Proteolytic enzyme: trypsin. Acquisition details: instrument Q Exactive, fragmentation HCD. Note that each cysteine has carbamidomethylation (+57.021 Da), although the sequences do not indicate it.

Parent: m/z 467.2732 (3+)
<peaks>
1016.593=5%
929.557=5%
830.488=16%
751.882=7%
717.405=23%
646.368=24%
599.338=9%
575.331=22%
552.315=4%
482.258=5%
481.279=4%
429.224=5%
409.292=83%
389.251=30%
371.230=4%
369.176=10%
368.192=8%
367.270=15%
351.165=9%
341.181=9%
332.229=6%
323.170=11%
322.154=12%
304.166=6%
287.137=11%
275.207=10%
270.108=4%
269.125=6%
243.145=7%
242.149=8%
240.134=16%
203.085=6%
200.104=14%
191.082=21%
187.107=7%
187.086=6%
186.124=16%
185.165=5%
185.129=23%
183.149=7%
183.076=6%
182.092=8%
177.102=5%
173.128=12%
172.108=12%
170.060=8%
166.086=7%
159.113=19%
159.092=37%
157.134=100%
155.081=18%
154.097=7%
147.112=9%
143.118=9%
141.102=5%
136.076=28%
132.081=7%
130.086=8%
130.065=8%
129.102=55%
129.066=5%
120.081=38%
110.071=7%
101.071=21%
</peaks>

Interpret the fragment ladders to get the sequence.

Charge 3+ and m/z 467.2732 put the neutral mass of the precursor at 1398.798 Da.

With water plus a proton (19.018) as the starting point, the y ladder from the C-terminus reads:
y1 147.112: +128.094 = K
y2 275.207: +128.095 = K
y3 332.229: +57.022 = G
y4 389.251: +57.022 = G
y5 575.331: +186.080 = W
y6 646.368: +71.037 = A
y7 717.405: +71.037 = A
y8 830.488: +113.083 = L/I
y9 929.557: +99.069 = V
y10 1016.593: +87.036 = S
The gap from the last y ion to the whole peptide (MH+) is 383.21, which corresponds to a gap, left open

So far the sequence reads [383.21]SVLAAWGGKK, with masses in place of the unread parts. Read L as L or I.

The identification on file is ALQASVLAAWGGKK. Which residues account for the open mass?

The gap of 383.21 is ALQA, calculated 383.217.
Whole peptide: calculated 1398.798 Da, measured 1398.798.

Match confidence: confident, 99%
Ions assigned:
- y1+, 147.112
- y2+, 275.207
- y3+, 332.229
- y4+, 389.251
- y5+, 575.331
- y6+, 646.368
- y7+, 717.405
- y8+, 830.488
- y9+, 929.557
- y10+, 1016.593
- b2+, 185.129
- y1-H2O+, 129.102
- y1-NH3+, 130.086
- y12-H2O++, 599.338
- b6-H2O+, 552.315
- a2+, 157.134
- int(GGK), 243.145
- int(QAS-H2O), 269.125
- int(QAS), 287.137
- int(ASVL), 371.230
- int(WGGK), 429.224
- immonium Q, 101.071
- immonium W, 159.092